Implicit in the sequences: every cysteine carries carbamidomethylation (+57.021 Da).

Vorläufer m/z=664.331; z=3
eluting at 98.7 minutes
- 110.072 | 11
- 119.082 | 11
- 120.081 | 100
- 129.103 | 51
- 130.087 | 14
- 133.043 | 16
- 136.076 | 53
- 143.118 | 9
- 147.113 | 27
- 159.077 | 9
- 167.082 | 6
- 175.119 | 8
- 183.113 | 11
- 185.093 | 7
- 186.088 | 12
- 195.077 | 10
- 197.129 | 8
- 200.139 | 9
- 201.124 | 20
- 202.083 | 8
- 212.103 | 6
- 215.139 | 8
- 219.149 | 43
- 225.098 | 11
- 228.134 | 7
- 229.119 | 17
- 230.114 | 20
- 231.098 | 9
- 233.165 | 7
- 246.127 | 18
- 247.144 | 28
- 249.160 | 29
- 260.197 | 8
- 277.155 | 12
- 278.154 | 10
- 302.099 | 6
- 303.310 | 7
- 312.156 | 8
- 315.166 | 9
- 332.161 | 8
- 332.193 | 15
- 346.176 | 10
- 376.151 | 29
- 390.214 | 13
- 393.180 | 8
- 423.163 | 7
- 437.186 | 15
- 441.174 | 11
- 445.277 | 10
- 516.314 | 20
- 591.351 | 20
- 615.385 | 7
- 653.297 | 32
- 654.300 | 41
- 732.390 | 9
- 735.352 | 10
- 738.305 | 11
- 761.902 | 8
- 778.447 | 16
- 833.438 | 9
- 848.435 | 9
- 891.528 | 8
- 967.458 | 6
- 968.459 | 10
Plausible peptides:
1) VELNVSCNNLLDADVTSK: 60%
2) none of these: 40%
Precursor neutral mass: 1989.971 Da
Explained peaks:
- 110.072 | 11 = ?
- 119.082 | 11 = ?
- 120.081 | 100 = ?
- 129.103 | 51 = y1-H2O
- 130.087 | 14 = y1-NH3
- 133.043 | 16 = imm C(cam)
- 136.076 | 53 = ?
- 143.118 | 9 = ?
- 147.113 | 27 = y1
- 159.077 | 9 = ?
- 167.082 | 6 = ?
- 175.119 | 8 = ?
- 183.113 | 11 = ?
- 185.093 | 7 = ?
- 186.088 | 12 = ?
- 195.077 | 10 = ?
- 197.129 | 8 = ?
- 200.139 | 9 = ?
- 201.124 | 20 = a2
- 202.083 | 8 = ?
- 212.103 | 6 = ?
- 215.139 | 8 = ?
- 219.149 | 43 = ?
- 225.098 | 11 = ?
- 228.134 | 7 = ?
- 229.119 | 17 = b2
- 230.114 | 20 = ?
- 231.098 | 9 = ?
- 233.165 | 7 = ?
- 246.127 | 18 = ?
- 247.144 | 28 = ?
- 249.160 | 29 = ?
- 260.197 | 8 = ?
- 277.155 | 12 = ?
- 278.154 | 10 = ?
- 302.099 | 6 = ?
- 303.310 | 7 = ?
- 312.156 | 8 = ?
- 315.166 | 9 = ?
- 332.161 | 8 = ?
- 332.193 | 15 = ?
- 346.176 | 10 = ?
- 376.151 | 29 = ?
- 390.214 | 13 = ?
- 393.180 | 8 = ?
- 423.163 | 7 = ?
- 437.186 | 15 = ?
- 441.174 | 11 = ?
- 445.277 | 10 = ?
- 516.314 | 20 = ?
- 591.351 | 20 = ?
- 615.385 | 7 = ?
- 653.297 | 32 = ?
- 654.300 | 41 = ?
- 732.390 | 9 = ?
- 735.352 | 10 = y7
- 738.305 | 11 = ?
- 761.902 | 8 = ?
- 778.447 | 16 = ?
- 833.438 | 9 = ?
- 848.435 | 9 = y8
- 891.528 | 8 = ?
- 967.458 | 6 = ?
- 968.459 | 10 = ?

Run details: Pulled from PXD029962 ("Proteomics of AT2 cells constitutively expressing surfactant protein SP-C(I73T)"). The sample analysed here came from Mus musculus. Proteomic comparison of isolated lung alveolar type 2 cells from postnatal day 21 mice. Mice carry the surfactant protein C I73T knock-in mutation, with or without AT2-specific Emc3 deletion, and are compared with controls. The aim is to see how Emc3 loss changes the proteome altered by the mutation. The sample: strain: C57BL/6J; material: isolated lung alveolar type 2 cells; genotype: Sftpc I73T knock-in with Emc3 deletion in AT2 cells (I73T/CreERT;Emc3 flox/flox). Proteins were digested with trypsin. Instrument: Q Exactive HF, HCD.